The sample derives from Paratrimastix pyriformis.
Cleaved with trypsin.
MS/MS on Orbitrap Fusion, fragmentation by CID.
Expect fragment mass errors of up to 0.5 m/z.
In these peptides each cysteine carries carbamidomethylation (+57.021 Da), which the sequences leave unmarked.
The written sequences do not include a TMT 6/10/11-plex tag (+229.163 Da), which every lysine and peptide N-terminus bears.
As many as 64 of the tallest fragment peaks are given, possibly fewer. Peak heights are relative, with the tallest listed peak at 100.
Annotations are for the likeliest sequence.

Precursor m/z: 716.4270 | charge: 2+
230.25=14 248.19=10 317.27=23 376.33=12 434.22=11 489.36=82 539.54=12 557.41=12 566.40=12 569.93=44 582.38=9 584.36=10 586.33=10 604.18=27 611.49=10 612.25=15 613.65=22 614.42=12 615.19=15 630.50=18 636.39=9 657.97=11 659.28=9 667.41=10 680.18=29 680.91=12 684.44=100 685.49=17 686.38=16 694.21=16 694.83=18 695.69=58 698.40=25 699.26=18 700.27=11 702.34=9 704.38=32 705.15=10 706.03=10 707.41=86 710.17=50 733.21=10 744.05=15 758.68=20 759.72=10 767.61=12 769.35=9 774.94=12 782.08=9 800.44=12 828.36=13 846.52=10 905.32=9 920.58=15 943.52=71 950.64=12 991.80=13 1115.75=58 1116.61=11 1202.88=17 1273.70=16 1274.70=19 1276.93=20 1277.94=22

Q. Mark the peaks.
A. 376.33 = y1+ +K | 489.36 = y2+ +L | 604.18 = y3+ +D | 846.52 = y5+ +LE | 1115.75 = y8+ +PAT | 317.27 = b1+ +S | 586.33 = b4+ +PAT | 828.36 = b6+ +LE | 943.52 = b7+ +D | 707.41 = precursor-H2O++ | 1116.61 = y8+ iso1

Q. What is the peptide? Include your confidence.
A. SPATLEDLK
ID confidence: 0.99
Alternative assignments: none in contention

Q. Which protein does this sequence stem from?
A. Dynein-1-alpha heavy chain (PAPYR_6141, A0ABQ8UIC2), residues 1187 to 1195.

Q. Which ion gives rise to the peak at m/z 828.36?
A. Ion: b6+. m/z: 828.36. Corresponds to the first 6 residues (SPATLE), charge 1+.